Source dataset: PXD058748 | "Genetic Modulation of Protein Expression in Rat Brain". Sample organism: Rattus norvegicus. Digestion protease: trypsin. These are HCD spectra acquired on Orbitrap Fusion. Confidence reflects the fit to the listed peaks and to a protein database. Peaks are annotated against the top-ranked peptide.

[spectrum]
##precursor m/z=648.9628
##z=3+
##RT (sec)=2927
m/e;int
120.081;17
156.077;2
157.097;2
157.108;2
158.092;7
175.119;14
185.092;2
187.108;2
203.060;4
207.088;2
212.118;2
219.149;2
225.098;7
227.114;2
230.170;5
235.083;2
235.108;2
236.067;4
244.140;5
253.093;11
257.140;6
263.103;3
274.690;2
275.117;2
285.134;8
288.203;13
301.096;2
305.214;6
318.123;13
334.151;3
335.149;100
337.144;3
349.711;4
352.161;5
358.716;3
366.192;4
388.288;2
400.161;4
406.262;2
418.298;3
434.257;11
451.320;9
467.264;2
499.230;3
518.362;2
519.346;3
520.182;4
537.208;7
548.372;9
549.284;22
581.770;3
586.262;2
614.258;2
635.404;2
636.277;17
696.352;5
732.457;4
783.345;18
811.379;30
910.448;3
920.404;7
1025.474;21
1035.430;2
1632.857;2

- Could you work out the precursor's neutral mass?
  Mass (neutral) 1943.867 Da, computed as (m/z − 1.00728) × 3.

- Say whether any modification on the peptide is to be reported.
  Yes, the peptide is modified: a TMTpro tag on the N-terminus and carbamidomethylation on C12.

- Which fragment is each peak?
  120.081 immonium F
157.108 y1-H2O
158.092 y1-NH3
175.119 y1
187.108 internal VS
225.098 internal DH-CO
235.108 internal DF-CO
253.093 internal DH
257.140 internal HF-CO
263.103 internal DF
285.134 internal HF
305.214 cleaved tag
318.123 y2-NH3
335.149 y2
352.161 internal VDH
400.161 internal DHF
406.262 a1
434.257 b1
499.230 internal VDHF
520.182 y4-NH3
537.208 y4
549.284 b2
581.770 b7^2+
636.277 y5
696.352 b3
783.345 y6
811.379 b4
910.448 b5
920.404 y7
1025.474 b6
1035.430 y8

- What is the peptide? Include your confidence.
  [TMTpro]-EDFDVDHFVSDC[Carbamidomethyl]R [0.99]

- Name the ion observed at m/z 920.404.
  mz=920.404; ion=y7; description=the last 7 residues (HFVSDCR), charge 1+

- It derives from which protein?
  Conserved oligomeric Golgi complex subunit 2 (Cog2, A6KJ08), residues 25 to 37 (other genes whose proteins hold it: 1).

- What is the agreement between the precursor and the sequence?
  The error is +1.1 ppm, given a calculated m/z of 648.9621.